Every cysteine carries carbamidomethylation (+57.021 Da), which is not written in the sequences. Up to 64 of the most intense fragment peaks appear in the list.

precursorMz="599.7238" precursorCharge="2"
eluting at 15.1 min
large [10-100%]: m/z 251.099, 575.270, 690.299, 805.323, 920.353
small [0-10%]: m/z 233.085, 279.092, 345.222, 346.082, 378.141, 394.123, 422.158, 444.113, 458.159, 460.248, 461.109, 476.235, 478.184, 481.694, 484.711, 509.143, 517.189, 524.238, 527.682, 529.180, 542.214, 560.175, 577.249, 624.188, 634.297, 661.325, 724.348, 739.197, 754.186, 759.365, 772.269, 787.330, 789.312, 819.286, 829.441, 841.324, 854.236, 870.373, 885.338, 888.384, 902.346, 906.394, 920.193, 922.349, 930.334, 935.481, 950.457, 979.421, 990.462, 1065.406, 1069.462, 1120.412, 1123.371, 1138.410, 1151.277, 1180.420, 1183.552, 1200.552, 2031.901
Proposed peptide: DYDDDDDIGR [99%]
Elemental formula: C47H67N13O24 | Precursor error: -7.6 ppm | Share of listed intensity explained: 69% | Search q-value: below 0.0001 | Precursor neutral mass: 1197.433 Da | Order taken from the database: I8-R10
Fragment ions:
251.099: a2
279.092: b2
345.222: y3
394.123: b3
460.248: y4
461.109: int(DDDD)
509.143: b4
542.214: y9²⁺
575.270: y5
624.188: b5
690.299: y6
739.197: b6
787.330: y7-H2O
805.323: y7
854.236: b7
902.346: y8-H2O
920.353: y8
1065.406: y9-H2O

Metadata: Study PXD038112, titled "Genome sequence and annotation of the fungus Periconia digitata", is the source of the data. Sampled organism(s): Periconia digitata. Conditions of this sample: strain: Y3 (CNCM I-4278); material: mycelium. Peptides were generated by digestion with trypsin. What were the spectra measured on? timsTOF Pro.